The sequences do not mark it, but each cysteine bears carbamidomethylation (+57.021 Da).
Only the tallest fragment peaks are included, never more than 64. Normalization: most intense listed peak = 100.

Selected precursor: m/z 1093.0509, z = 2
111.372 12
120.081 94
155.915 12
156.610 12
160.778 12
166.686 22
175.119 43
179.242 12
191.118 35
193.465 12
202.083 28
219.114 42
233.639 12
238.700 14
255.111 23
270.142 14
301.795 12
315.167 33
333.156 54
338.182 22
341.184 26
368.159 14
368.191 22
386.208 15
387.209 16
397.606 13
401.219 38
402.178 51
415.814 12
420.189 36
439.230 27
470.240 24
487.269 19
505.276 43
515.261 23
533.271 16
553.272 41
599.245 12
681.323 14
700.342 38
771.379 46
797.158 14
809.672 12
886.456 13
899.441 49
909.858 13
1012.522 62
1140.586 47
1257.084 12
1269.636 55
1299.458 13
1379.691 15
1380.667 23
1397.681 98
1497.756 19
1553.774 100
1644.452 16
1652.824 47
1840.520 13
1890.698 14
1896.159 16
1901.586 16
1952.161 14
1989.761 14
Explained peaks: imm(F) (120.081) | y(1) (175.119) | a(2) (191.118) | internal NS (202.083) | b(2) (219.114) | internal NSL (315.167) | b(3) (333.156) | y(2) (338.182) | b(4)-H2O (402.178) | b(4) (420.189) | y(3) (439.230) | a(5) (505.276) | b(5)-H2O (515.261) | b(5) (533.271) | y(4) (553.272) | y(5) (700.342) | y(6) (771.379) | y(7) (899.441) | y(8) (1012.522) | y(9) (1140.586) | y(11)-NH3 (1380.667) | y(11) (1397.681) | y(13) (1553.774)
Best candidate: FANSLVGVQQ[Deamidated]QLQAFNTYR [95%]
Elemental formula: C98H149N27O30
Backbone bonds with an ion: 15 of 18
Protein's organism: Homo sapiens
Precursor neutral mass: 2184.087 Da
Residues whose order the peaks leave open: F1-A2, G7-V8, Q9-Q10

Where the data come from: The sample was prepared from Homo sapiens. Conditions of this sample: clinical group: histologically normal; time: adult; material: retina; extract: SDS-PAGE gel protein fractionation; method: gel fractionation, LTQ Orbitrap Velos; fraction: 02. Proteins were cut into peptides with trypsin. The technique used to fragment the peptides was HCD.